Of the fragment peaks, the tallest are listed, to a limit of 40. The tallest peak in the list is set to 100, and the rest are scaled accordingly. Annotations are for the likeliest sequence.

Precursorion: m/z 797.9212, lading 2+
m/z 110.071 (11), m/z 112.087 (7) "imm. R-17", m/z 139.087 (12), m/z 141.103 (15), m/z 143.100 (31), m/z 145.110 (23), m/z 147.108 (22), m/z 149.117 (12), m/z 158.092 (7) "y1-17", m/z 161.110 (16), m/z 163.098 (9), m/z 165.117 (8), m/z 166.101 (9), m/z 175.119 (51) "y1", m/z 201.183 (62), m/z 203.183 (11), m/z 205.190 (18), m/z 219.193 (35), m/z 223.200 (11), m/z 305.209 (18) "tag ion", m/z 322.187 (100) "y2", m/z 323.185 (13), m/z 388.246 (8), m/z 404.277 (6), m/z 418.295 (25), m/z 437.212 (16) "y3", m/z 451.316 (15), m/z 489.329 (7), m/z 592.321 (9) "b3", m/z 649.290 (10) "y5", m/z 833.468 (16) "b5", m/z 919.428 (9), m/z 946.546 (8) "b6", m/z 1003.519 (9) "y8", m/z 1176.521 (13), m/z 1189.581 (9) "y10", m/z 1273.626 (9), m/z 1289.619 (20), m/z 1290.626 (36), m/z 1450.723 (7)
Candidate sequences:
1) [iTRAQ8plex]-TGELQLPDDFR (very strong)
Mass error: -1.7 ppm; Bonds covered: 7 of 10; Species: Acanthochromis polyacanthus; Measured neutral mass: 1593.828 Da

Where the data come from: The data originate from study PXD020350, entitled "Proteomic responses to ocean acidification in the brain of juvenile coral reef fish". Taxon: Acanthochromis polyacanthus. Experimental condition: material: whole brain; time: juvenile, 5 weeks old; extract: protein, tryptic peptides, SCX fractionated; mixed channels: control and elevated CO2 (short-term, long-term, inter-generational) for sensitive and tolerant parental phenotypes. Digestion enzyme: trypsin. Instrument | Q Exactive HF.